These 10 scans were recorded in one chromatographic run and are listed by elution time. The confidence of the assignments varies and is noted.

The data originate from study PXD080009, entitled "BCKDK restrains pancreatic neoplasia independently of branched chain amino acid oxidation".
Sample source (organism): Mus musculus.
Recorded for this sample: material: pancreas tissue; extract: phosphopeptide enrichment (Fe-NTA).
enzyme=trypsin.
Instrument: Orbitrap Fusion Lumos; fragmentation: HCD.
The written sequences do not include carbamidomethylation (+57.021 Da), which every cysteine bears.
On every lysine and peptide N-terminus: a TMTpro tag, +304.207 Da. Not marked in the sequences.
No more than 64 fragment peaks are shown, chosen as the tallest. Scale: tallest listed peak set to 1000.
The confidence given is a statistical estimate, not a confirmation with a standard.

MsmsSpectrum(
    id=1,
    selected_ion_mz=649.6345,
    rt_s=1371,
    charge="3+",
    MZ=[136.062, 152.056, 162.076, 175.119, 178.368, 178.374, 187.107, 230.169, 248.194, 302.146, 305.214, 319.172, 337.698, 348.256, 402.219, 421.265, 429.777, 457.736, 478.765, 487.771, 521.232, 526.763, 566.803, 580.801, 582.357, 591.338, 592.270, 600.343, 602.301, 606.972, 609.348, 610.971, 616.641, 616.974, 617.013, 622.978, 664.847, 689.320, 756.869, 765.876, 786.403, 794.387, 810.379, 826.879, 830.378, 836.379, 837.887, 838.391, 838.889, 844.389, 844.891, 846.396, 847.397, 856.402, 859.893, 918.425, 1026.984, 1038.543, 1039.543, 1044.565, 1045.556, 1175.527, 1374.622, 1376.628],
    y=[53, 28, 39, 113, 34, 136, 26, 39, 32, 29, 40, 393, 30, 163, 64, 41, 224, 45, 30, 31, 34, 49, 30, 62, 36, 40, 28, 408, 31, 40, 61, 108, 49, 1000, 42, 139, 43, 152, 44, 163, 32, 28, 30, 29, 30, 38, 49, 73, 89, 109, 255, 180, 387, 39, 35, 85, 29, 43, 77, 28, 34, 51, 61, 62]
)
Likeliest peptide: S[Phospho]GSREQAGTPASDGSR - 75%; or SGS[Phospho]REQAGTPASDGSR - 25%
Localization is not certain.
From protein: Junction-mediating and -regulatory protein (Jmy, Q9QXM1)
Matched peaks (first sequence):
* 175.12 = y1
* 319.17 = y3
* 521.23 = y5
* 592.27 = y6
* 689.32 = y7
* 847.40 = y9
* 918.43 = y10
* 1175.53 = y12
* 302.15 = y3-NH3
* 337.70 = b4-H3PO4^2
* 402.22 = b5-H3PO4^2
* 580.80 = b9-H3PO4^2
* 664.85 = b11-H3PO4^2
* 765.88 = b13-H3PO4^2
* 794.39 = b14-H3PO4^2
* 616.97 = parent-H3PO4^3
* 305.21 = intact tag

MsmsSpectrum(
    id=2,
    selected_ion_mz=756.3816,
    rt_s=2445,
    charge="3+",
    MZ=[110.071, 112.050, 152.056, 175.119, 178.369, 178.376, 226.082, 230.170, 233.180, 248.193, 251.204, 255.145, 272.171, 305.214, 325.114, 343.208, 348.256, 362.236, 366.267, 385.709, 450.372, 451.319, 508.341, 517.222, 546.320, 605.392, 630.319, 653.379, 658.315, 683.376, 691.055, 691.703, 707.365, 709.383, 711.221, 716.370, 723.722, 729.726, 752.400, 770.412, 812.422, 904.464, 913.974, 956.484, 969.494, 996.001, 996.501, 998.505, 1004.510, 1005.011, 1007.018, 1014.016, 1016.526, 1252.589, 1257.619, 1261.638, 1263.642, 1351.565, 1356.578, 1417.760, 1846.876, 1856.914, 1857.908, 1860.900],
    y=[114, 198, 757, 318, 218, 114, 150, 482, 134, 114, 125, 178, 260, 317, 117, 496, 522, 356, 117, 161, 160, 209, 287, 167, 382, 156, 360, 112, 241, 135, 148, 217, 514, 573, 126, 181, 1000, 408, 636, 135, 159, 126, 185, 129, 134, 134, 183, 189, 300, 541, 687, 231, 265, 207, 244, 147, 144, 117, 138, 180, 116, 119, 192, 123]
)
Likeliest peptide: GPSHS[Phospho]PEKESAEAPR - 99%
Mods: phosphorylation on S5 | Formula: C81[13C]14H154N23[15N]4O34P | From protein: Cardiac-enriched FHL2-interacting protein (CEFIP, D3Z1D3)
Matched peaks:
* 175.12 = y1
* 272.17 = y2
* 343.21 = y3
* 630.32 = y6
* 1417.76 = y10
* 709.38 = y10^2
* 362.24 = b1
* 546.32 = b3
* 683.38 = b4
* 255.15 = y2-NH3
* 812.42 = y12-H3PO4^2
* 904.46 = y14-H3PO4^2
* 752.40 = b5-H3PO4
* 913.97 = b12-H3PO4^2
* 723.72 = parent-H3PO4^3
* 110.07 = Imm-H
* 305.21 = intact tag

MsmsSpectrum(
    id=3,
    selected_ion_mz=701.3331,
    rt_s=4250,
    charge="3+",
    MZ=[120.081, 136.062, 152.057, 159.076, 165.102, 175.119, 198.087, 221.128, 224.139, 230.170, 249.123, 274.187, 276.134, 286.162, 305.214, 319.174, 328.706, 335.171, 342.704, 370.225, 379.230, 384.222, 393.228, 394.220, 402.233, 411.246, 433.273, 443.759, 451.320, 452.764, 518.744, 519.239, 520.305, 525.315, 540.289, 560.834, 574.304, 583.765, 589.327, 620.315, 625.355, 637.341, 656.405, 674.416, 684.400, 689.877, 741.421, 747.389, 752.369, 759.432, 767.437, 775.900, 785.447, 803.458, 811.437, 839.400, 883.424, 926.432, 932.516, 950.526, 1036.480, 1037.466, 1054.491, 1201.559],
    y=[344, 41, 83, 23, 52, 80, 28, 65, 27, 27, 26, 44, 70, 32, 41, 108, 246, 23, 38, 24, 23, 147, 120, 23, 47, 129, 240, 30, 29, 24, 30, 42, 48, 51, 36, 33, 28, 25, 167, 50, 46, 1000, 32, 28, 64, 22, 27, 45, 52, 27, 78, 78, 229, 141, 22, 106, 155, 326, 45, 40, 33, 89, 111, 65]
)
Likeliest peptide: QSS[Phospho]LTFQSSDPEHVR - 95%
Mods: phosphorylation on S3 | Formula: C80[13C]7H138N23[15N]2O33P | From protein: Cordon-bleu protein-like 1 (Cobll1, Q3UMF0)
Matched peaks:
* 175.12 = y1
* 274.19 = y2
* 411.25 = y3
* 540.29 = y4
* 637.34 = y5
* 319.17 = y5^2
* 752.37 = y6
* 839.40 = y7
* 926.43 = y8
* 1054.49 = y9
* 1201.56 = y10
* 433.27 = b1
* 520.31 = b2
* 394.22 = y3-NH3
* 620.32 = y5-NH3
* 1036.48 = y9-H2O
* 1037.47 = y9-NH3
* 518.74 = y9-H2O^2
* 519.24 = y9-NH3^2
* 589.33 = b3-H3PO4
* 803.46 = b5-H3PO4
* 883.42 = b5-H2O
* 950.53 = b6-H3PO4
* 221.13 = int. TF-CO
* 249.12 = int. TF
* 276.13 = int. FQ
* 120.08 = Imm-F
* 305.21 = intact tag

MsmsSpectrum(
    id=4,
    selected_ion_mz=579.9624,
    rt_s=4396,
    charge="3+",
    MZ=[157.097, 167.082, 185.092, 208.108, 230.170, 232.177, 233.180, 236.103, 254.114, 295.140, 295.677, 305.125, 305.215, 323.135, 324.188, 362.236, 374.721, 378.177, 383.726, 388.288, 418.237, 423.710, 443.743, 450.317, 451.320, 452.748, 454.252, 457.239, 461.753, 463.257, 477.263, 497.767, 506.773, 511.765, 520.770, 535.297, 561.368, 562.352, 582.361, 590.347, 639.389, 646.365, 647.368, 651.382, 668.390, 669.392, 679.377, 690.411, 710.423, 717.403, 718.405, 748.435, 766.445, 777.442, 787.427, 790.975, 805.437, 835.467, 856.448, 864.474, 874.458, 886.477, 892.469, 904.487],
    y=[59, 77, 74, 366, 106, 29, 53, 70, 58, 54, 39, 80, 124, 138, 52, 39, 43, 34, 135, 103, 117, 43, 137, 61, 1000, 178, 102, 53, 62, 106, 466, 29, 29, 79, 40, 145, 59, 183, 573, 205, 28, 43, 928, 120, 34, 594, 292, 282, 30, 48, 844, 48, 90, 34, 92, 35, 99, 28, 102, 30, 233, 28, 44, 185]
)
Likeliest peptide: GDLGASS[Phospho]PSMK - 85%; or GDLGASSPS[Phospho]MK - 15%
Localization is not certain.
Mods: phosphorylation on S7 | Formula: C58[13C]14H123N14[15N]4O26PS | From protein: AHNAK nucleoprotein (Ahnak, E9Q616)
Matched peaks (first sequence):
* 451.32 = y1
* 582.36 = y2
* 669.39 = y3
* 766.45 = y4
* 383.73 = y4^2
* 362.24 = b1
* 477.26 = b2
* 590.35 = b3
* 647.37 = b4
* 718.41 = b5
* 805.44 = b6
* 651.38 = y3-H2O
* 748.44 = y4-H2O
* 374.72 = y4-H2O^2
* 835.47 = y5-H3PO4
* 418.24 = y5-H3PO4^2
* 461.75 = y6-H3PO4^2
* 787.43 = b6-H2O
* 874.46 = b7-H3PO4
* 562.35 = a3
* 690.41 = a5
* 777.44 = a6
* 157.10 = int. PS-CO
* 167.08 = int. PS-H2O
* 185.09 = int. PS
* 305.22 = intact tag

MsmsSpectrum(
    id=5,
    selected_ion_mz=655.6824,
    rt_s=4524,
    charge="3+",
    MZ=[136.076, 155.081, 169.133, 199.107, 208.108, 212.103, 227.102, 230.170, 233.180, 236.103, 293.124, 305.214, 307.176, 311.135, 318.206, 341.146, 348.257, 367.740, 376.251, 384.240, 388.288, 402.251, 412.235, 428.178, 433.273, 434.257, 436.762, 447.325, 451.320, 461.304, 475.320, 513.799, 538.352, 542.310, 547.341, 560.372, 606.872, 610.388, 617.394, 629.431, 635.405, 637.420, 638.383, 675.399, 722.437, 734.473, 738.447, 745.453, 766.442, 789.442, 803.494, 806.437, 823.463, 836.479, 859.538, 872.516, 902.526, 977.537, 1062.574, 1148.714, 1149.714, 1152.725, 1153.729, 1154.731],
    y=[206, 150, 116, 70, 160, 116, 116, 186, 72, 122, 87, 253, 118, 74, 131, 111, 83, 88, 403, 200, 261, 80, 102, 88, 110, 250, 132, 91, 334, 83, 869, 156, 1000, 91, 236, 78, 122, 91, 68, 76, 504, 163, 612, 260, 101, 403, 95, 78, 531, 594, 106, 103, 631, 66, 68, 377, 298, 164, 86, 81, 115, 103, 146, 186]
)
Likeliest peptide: AVYQGPGSS[Phospho]PVKS - 95%
Mods: phosphorylation on S9 | Formula: C72[13C]14H140N17[15N]4O28P | From protein: Catechol O-methyltransferase (Comt, O88587)
Matched peaks:
* 538.35 = y2
* 637.42 = y3
* 734.47 = y4
* 367.74 = y4^2
* 376.25 = b1
* 475.32 = b2
* 638.38 = b3
* 766.44 = b4
* 823.46 = b5
* 977.54 = b7
* 803.49 = y5-H3PO4
* 402.25 = y5-H3PO4^2
* 806.44 = b5-NH3
* 348.26 = a1
* 447.33 = a2
* 610.39 = a3
* 738.45 = a4
* 155.08 = int. GP
* 212.10 = int. GPG
* 629.43 = int. PVK
* 136.08 = Imm-Y
* 305.21 = intact tag

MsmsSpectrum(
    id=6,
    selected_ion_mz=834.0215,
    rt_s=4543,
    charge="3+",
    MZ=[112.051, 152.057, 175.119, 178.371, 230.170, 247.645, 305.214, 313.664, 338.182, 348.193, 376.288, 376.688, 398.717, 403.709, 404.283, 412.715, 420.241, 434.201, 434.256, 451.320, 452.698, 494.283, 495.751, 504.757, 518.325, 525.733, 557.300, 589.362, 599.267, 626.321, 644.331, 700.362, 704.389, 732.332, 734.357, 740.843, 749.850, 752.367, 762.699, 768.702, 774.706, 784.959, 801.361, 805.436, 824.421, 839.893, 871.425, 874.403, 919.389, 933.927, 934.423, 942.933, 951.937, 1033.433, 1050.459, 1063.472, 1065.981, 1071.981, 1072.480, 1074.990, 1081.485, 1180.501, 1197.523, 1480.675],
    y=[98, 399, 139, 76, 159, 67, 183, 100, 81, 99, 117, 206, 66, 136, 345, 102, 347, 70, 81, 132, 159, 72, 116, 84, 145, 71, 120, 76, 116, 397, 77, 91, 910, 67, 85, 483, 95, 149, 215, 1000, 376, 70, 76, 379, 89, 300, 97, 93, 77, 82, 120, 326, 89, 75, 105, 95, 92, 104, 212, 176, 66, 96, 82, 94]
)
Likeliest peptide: DHS[Phospho]PTPSVFNS[Phospho]DEERYR - 90%; or DHSPT[Phospho]PSVFNS[Phospho]DEERYR - 10%
Localization is not certain.
Mods: phosphorylation on S3 and phosphorylation on S11 | Formula: C94[13C]7H153N27[15N]2O41P2 | From protein: Pre-mRNA 3'-end-processing factor FIP1 (Fip1l1, Q9D824)
Matched peaks (first sequence):
* 175.12 = y1
* 338.18 = y2
* 494.28 = y3
* 247.65 = y3^2
* 752.37 = y5
* 376.69 = y5^2
* 434.20 = y6^2
* 420.24 = b1
* 557.30 = b2
* 734.36 = y5-H2O
* 1050.46 = y8-H3PO4
* 525.73 = y8-H3PO4^2
* 1197.52 = y9-H3PO4
* 599.27 = y9-H3PO4^2
* 1480.68 = y12-H3PO4
* 740.84 = y12-H3PO4^2
* 839.89 = y14-H3PO4^2
* 626.32 = b3-H3PO4
* 313.66 = b3-H3PO4^2
* 824.42 = b5-H3PO4
* 412.72 = b5-H3PO4^2
* 452.70 = b5-H2O^2
* 504.76 = b7-H3PO4^2
* 801.36 = parent-H3PO4^3
* 305.21 = intact tag

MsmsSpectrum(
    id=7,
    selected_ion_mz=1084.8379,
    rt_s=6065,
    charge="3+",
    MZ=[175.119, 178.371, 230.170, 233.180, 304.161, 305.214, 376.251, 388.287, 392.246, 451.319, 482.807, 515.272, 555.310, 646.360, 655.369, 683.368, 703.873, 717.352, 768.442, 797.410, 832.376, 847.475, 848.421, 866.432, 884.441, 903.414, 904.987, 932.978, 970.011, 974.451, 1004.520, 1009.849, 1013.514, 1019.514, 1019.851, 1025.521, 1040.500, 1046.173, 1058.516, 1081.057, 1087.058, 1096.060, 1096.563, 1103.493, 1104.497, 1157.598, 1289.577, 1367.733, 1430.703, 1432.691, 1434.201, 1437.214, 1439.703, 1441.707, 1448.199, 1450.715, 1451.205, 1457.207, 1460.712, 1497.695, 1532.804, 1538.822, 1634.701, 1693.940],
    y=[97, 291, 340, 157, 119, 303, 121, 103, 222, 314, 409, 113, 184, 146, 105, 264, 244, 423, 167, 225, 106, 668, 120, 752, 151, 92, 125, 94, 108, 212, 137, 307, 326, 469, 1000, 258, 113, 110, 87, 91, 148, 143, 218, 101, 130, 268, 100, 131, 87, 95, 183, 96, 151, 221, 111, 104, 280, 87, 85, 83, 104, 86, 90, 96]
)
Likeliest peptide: SYQNS[Phospho]PSS[Phospho]EDGIRPLPEYSTEK - 40%; or SYQNS[Phospho]PS[Phospho]SEDGIRPLPEYSTEK - 35%; or SYQNSPS[Phospho]S[Phospho]EDGIRPLPEYSTEK - 20%
Localization is not certain.
From protein: Mediator of RNA polymerase II transcription subunit 1 (Med1, Q925J9)
Matched peaks (first sequence):
* 451.32 = y1
* 768.44 = y4
* 1157.60 = y7
* 1367.73 = y9
* 1693.94 = y12
* 847.48 = y12^2
* 904.99 = y13^2
* 392.25 = b1
* 555.31 = b2
* 683.37 = b3
* 797.41 = b4
* 1096.06 = y17-H3PO4^2
* 866.43 = b5-H3PO4
* 655.37 = a3
* 305.21 = intact tag
* 1096.56 = y17-H3PO4^2 M+1

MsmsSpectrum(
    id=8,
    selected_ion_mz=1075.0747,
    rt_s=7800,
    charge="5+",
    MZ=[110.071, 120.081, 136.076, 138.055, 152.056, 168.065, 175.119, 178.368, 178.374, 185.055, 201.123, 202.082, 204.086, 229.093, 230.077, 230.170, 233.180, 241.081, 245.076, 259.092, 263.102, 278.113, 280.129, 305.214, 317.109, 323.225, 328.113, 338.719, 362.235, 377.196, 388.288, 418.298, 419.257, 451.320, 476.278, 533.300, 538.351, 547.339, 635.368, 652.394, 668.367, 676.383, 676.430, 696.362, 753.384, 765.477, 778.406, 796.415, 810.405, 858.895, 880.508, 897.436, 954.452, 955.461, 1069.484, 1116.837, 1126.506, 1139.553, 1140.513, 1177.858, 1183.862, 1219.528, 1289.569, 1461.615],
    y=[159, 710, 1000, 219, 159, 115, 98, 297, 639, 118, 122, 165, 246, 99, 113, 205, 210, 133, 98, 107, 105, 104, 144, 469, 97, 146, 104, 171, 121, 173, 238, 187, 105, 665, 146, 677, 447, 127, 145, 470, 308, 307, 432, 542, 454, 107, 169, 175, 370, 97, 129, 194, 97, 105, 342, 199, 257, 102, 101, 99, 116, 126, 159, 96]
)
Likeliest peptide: IEEPVS[Phospho]MEMDNHLSDKDESCYDNAEAAFSDDEEDLNSK - 25%; or IEEPVSMEMDNHLS[Phospho]DKDESCYDNAEAAFSDDEEDLNSK - 10%; or IEEPVSMEMDNHLSDKDES[Phospho]CYDNAEAAFSDDEEDLNSK - 10%; or IEEPVSMEMDNHLSDKDESCYDNAEAAFS[Phospho]DDEEDLNSK - 10%
Localization is not certain.
Matched peaks (first sequence):
* 451.32 = y1
* 538.35 = y2
* 652.39 = y3
* 765.48 = y4
* 880.51 = y5
* 418.30 = b1
* 547.34 = b2
* 676.38 = b3
* 635.37 = y3-NH3
* 110.07 = Imm-H
* 120.08 = Imm-F
* 136.08 = Imm-Y
* 305.21 = intact tag

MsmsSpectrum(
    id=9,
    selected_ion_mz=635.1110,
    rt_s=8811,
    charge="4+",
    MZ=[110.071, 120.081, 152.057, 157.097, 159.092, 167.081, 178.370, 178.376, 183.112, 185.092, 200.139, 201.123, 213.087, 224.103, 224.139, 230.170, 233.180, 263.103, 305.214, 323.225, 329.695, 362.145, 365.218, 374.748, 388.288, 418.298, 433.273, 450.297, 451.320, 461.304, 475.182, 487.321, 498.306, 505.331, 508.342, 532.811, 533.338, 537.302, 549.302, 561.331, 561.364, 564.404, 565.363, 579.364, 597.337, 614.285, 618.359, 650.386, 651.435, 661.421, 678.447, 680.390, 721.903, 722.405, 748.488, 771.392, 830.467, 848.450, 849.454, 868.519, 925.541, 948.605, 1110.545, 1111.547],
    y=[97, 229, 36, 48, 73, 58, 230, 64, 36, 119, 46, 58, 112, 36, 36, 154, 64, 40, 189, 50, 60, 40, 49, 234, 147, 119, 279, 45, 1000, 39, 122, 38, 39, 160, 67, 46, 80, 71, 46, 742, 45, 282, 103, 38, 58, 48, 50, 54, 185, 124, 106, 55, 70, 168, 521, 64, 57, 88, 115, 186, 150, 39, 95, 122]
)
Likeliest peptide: QQPPLGPSSS[Phospho]LLSLPSLK - 40%; or QQPPLGPSS[Phospho]SLLSLPSLK - 35%; or QQPPLGPS[Phospho]SSLLSLPSLK - 25%
Localization is not certain.
From protein: TBC1 domain family member 10B (Tbc1d10b, Q8BHL3)
Matched peaks (first sequence):
* 451.32 = y1
* 564.40 = y2
* 651.44 = y3
* 748.49 = y4
* 374.75 = y4^2
* 948.61 = y6
* 433.27 = b1
* 561.33 = b2
* 868.52 = b5
* 925.54 = b6
* 533.34 = a2
* 157.10 = int. PS-CO
* 167.08 = int. PS-H2O
* 183.11 = int. LS-H2O
* 185.09 = int. PS
* 201.12 = int. LS
* 365.22 = int. PPLG
* 549.30 = int. PPLGPS
* 305.21 = intact tag

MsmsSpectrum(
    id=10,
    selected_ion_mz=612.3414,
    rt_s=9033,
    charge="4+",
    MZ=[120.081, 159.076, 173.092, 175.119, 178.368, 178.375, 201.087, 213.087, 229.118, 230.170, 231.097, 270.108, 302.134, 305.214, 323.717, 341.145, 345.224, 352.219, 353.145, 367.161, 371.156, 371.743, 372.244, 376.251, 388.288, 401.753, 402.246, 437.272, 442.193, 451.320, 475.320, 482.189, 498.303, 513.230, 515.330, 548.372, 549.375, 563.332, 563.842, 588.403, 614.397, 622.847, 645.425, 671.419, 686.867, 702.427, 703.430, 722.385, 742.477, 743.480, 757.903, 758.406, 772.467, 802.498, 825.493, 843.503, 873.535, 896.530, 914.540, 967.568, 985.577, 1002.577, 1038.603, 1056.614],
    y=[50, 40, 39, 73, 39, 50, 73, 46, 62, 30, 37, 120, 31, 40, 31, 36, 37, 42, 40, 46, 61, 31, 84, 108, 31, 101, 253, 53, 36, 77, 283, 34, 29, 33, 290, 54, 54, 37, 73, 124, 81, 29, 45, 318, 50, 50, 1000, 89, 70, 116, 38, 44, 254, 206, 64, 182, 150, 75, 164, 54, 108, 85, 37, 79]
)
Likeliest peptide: AVLDVAETGTEAAAATGVIGGIR - 99%
Mods: only the fixed ones | Formula: C99[13C]7H181N27[15N]2O36 | From protein: Serine protease inhibitor A3K (Serpina3k, P07759)
Matched peaks:
* 175.12 = y1
* 345.22 = y3
* 402.25 = y4
* 515.33 = y5
* 614.40 = y6
* 671.42 = y7
* 772.47 = y8
* 843.50 = y9
* 914.54 = y10
* 985.58 = y11
* 1056.61 = y12
* 376.25 = b1
* 475.32 = b2
* 588.40 = b3
* 703.43 = b4
* 802.50 = b5
* 873.54 = b6
* 1002.58 = b7
* 498.30 = y5-NH3
* 825.49 = y9-H2O
* 896.53 = y10-H2O
* 967.57 = y11-H2O
* 1038.60 = y12-H2O
* 159.08 = int. TG
* 173.09 = int. AT
* 201.09 = int. AE
* 213.09 = int. ET-H2O
* 229.12 = int. LD
* 231.10 = int. ET
* 302.13 = int. AET
* 305.21 = intact tag